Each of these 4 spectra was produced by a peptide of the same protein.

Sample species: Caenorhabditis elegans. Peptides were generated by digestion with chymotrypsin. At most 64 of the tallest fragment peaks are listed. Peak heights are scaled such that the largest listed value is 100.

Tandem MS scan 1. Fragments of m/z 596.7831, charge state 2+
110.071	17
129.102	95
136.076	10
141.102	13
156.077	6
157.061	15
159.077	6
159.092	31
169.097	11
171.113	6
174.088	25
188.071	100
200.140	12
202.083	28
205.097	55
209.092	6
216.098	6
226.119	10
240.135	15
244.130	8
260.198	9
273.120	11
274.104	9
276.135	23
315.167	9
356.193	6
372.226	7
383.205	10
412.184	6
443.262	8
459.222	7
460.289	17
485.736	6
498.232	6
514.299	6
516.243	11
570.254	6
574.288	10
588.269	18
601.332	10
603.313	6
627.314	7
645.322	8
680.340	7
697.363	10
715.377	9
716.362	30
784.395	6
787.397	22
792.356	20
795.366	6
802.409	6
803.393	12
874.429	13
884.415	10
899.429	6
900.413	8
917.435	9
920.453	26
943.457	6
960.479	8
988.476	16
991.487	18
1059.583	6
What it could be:
#1 NSAKDKASDAW [0.99]
Peak assignments:
110.071	17	unassigned
129.102	95	unassigned
136.076	10	unassigned
141.102	13	unassigned
156.077	6	unassigned
157.061	15	unassigned
159.077	6	unassigned
159.092	31	Imm-W
169.097	11	unassigned
171.113	6	unassigned
174.088	25	a2
188.071	100	unassigned
200.140	12	unassigned
202.083	28	b2
205.097	55	y1
209.092	6	unassigned
216.098	6	unassigned
226.119	10	unassigned
240.135	15	unassigned
244.130	8	unassigned
260.198	9	unassigned
273.120	11	b3
274.104	9	internal-ASD
276.135	23	y2
315.167	9	internal-AKD
356.193	6	unassigned
372.226	7	internal-KDK
383.205	10	b4-H2O
412.184	6	unassigned
443.262	8	internal-AKDK
459.222	7	b9^2
460.289	17	unassigned
485.736	6	b10-H2O^2
498.232	6	b5-H2O
514.299	6	unassigned
516.243	11	b5
570.254	6	unassigned
574.288	10	unassigned
588.269	18	parent-NH3^2
601.332	10	unassigned
603.313	6	unassigned
627.314	7	b6-NH3
645.322	8	unassigned
680.340	7	unassigned
697.363	10	b7-H2O
715.377	9	b7
716.362	30	unassigned
784.395	6	b8-H2O
787.397	22	unassigned
792.356	20	y7
795.366	6	unassigned
802.409	6	b8
803.393	12	unassigned
874.429	13	unassigned
884.415	10	unassigned
899.429	6	b9-H2O
900.413	8	b9-NH3
917.435	9	b9
920.453	26	y8
943.457	6	unassigned
960.479	8	a10
988.476	16	b10
991.487	18	y9
1059.583	6	unassigned

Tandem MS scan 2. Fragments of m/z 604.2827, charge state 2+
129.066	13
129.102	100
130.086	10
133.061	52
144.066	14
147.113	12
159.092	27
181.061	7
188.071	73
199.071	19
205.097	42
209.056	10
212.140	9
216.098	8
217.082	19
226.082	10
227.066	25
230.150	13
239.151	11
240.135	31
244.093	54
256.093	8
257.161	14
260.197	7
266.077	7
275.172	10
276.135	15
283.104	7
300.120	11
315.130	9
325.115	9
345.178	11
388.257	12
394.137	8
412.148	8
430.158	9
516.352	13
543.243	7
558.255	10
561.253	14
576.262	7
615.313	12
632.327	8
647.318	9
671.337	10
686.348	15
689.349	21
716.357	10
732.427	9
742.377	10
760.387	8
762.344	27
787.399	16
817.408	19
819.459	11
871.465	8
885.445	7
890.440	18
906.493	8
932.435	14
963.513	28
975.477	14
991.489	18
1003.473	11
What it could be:
#1 DTTKDKAGDAW [0.99]
Peak assignments:
129.066	13	unassigned
129.102	100	unassigned
130.086	10	unassigned
133.061	52	unassigned
144.066	14	unassigned
147.113	12	unassigned
159.092	27	Imm-W
181.061	7	unassigned
188.071	73	unassigned
199.071	19	b2-H2O
205.097	42	y1
209.056	10	unassigned
212.140	9	unassigned
216.098	8	unassigned
217.082	19	b2
226.082	10	unassigned
227.066	25	unassigned
230.150	13	unassigned
239.151	11	unassigned
240.135	31	unassigned
244.093	54	internal-AGD
256.093	8	unassigned
257.161	14	internal-KAG
260.197	7	unassigned
266.077	7	unassigned
275.172	10	unassigned
276.135	15	y2
283.104	7	unassigned
300.120	11	b3-H2O
315.130	9	internal-AGDA
325.115	9	unassigned
345.178	11	b6^2
388.257	12	unassigned
394.137	8	unassigned
412.148	8	unassigned
430.158	9	unassigned
516.352	13	unassigned
543.243	7	b5-H2O
558.255	10	unassigned
561.253	14	b5
576.262	7	unassigned
615.313	12	unassigned
632.327	8	unassigned
647.318	9	y6
671.337	10	b6-H2O
686.348	15	unassigned
689.349	21	b6
716.357	10	unassigned
732.427	9	unassigned
742.377	10	b7-H2O
760.387	8	b7
762.344	27	y7
787.399	16	unassigned
817.408	19	b8
819.459	11	unassigned
871.465	8	unassigned
885.445	7	unassigned
890.440	18	y8
906.493	8	unassigned
932.435	14	b9
963.513	28	unassigned
975.477	14	a10
991.489	18	y9
1003.473	11	b10

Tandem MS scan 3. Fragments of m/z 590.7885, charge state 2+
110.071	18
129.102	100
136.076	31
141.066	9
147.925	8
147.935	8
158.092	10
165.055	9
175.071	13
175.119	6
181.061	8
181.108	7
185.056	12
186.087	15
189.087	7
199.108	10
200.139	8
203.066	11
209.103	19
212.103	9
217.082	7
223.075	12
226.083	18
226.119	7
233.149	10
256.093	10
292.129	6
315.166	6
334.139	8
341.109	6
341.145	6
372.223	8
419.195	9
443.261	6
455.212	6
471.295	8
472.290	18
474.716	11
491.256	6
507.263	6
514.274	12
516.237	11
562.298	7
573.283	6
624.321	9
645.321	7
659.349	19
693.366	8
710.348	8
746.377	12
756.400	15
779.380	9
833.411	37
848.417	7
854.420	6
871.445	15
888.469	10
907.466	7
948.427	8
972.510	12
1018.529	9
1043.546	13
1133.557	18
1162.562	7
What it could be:
#1 DSAKDKTSDTL [0.99]
Peak assignments:
110.071	18	unassigned
129.102	100	unassigned
136.076	31	unassigned
141.066	9	unassigned
147.925	8	unassigned
147.935	8	unassigned
158.092	10	unassigned
165.055	9	unassigned
175.071	13	a2
175.119	6	unassigned
181.061	8	unassigned
181.108	7	unassigned
185.056	12	b2-H2O
186.087	15	unassigned
189.087	7	unassigned
199.108	10	unassigned
200.139	8	unassigned
203.066	11	b2
209.103	19	unassigned
212.103	9	unassigned
217.082	7	unassigned
223.075	12	unassigned
226.083	18	unassigned
226.119	7	unassigned
233.149	10	y2
256.093	10	b3-H2O
292.129	6	unassigned
315.166	6	internal-AKD
334.139	8	unassigned
341.109	6	unassigned
341.145	6	unassigned
372.223	8	internal-KDK
419.195	9	unassigned
443.261	6	internal-AKDK
455.212	6	unassigned
471.295	8	unassigned
472.290	18	unassigned
474.716	11	b9^2
491.256	6	unassigned
507.263	6	unassigned
514.274	12	unassigned
516.237	11	b10-H2O^2
562.298	7	unassigned
573.283	6	unassigned
624.321	9	unassigned
645.321	7	b6
659.349	19	unassigned
693.366	8	unassigned
710.348	8	unassigned
746.377	12	b7
756.400	15	unassigned
779.380	9	y7
833.411	37	unassigned
848.417	7	unassigned
854.420	6	unassigned
871.445	15	unassigned
888.469	10	unassigned
907.466	7	y8
948.427	8	b9
972.510	12	unassigned
1018.529	9	unassigned
1043.546	13	unassigned
1133.557	18	unassigned
1162.562	7	unassigned

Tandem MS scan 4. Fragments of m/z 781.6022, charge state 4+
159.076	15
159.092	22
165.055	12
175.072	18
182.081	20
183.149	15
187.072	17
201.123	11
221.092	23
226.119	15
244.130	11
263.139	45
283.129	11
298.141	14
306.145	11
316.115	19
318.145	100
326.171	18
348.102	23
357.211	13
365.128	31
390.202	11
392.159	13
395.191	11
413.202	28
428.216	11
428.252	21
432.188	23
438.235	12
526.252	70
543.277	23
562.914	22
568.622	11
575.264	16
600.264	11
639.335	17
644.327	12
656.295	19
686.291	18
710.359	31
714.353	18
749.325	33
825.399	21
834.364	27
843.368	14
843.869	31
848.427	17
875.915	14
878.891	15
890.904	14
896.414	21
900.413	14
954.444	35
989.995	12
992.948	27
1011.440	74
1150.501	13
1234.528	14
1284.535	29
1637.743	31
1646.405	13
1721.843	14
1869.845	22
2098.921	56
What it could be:
#1 DSLKEHGEDASDSAKDLANDAEDAIKDTY [0.99]
Peak assignments:
159.076	15	unassigned
159.092	22	unassigned
165.055	12	unassigned
175.072	18	a2
182.081	20	y1
183.149	15	unassigned
187.072	17	unassigned
201.123	11	unassigned
221.092	23	unassigned
226.119	15	unassigned
244.130	11	unassigned
263.139	45	unassigned
283.129	11	y2
298.141	14	b3-H2O
306.145	11	unassigned
316.115	19	internal-EDA
318.145	100	unassigned
326.171	18	unassigned
348.102	23	unassigned
357.211	13	internal-KDL
365.128	31	unassigned
390.202	11	unassigned
392.159	13	unassigned
395.191	11	unassigned
413.202	28	y7^2
428.216	11	unassigned
428.252	21	internal-AKDL
432.188	23	unassigned
438.235	12	unassigned
526.252	70	y4
543.277	23	unassigned
562.914	22	unassigned
568.622	11	unassigned
575.264	16	unassigned
600.264	11	unassigned
639.335	17	y5
644.327	12	unassigned
656.295	19	unassigned
686.291	18	b13^2
710.359	31	unassigned
714.353	18	unassigned
749.325	33	unassigned
825.399	21	y7
834.364	27	b16-H2O^2
843.368	14	b16^2
843.869	31	unassigned
848.427	17	unassigned
875.915	14	unassigned
878.891	15	unassigned
890.904	14	b17-H2O^2
896.414	21	b8
900.413	14	unassigned
954.444	35	y8
989.995	12	unassigned
992.948	27	unassigned
1011.440	74	b9
1150.501	13	unassigned
1234.528	14	b24-NH3^2
1284.535	29	b12
1637.743	31	unassigned
1646.405	13	unassigned
1721.843	14	unassigned
1869.845	22	b18
2098.921	56	b20

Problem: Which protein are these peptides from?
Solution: Plant Late Embryo Abundant (LEA) related (lea-1, H2FLL1).

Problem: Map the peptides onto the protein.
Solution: DTTKDKAGDAW (418-428), NSAKDKASDAW (578-588), DSAKDKTSDTL (873-883), DSLKEHGEDASDSAKDLANDAEDAIKDTY (975-1003).

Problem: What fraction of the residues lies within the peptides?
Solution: They account for 62 of the protein's 1397 residues (4%).